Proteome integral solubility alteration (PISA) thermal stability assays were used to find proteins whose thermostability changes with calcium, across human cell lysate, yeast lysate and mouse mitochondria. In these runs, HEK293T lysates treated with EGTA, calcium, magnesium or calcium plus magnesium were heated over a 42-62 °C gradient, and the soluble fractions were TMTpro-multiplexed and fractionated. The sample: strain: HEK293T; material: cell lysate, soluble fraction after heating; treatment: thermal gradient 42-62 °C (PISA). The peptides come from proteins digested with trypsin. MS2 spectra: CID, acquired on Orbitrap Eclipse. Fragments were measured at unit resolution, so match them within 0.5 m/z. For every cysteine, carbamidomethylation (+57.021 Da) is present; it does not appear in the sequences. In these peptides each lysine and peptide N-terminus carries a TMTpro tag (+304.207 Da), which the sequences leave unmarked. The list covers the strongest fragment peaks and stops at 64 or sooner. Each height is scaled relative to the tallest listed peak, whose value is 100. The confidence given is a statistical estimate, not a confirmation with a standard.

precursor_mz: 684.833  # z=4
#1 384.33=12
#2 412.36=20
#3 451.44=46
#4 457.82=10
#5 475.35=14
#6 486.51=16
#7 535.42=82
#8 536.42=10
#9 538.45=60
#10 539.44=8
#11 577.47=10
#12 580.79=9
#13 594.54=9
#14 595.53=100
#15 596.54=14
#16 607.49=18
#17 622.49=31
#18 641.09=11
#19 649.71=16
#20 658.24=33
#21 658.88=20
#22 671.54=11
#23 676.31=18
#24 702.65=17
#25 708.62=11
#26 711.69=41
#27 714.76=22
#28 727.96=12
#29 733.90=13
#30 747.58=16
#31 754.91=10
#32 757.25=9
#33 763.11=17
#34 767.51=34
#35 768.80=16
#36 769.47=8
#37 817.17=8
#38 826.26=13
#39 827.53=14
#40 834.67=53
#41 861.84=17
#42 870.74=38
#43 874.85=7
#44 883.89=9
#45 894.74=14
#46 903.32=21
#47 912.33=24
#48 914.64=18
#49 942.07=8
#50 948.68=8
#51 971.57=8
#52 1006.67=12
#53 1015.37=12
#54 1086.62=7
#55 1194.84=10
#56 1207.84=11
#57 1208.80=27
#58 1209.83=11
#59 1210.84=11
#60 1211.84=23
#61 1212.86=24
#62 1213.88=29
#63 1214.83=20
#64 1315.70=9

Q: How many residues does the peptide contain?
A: 19 residues in total.

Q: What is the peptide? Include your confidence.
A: STNCFGDNDPIDVCEIGSK - 99%

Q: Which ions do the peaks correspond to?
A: 451.44: y1+; 538.45: y2+; 539.44: y2+ isotope; 577.47: y3-H2O+; 595.53: y3+; 596.54: y3+ isotope; 607.49: b3+; 658.24: b9++; 702.65: y10-H2O++; 708.62: y4+; 711.69: y10++; 767.51: b4+; 817.17: y12-H2O++; 826.26: y12++; 870.74: b13++; 883.89: y13++; 912.33: y14++; 914.64: b5+; 971.57: b6+; 1015.37: b15++; 1086.62: b7+; 1211.84: y8+; 1315.70: b9+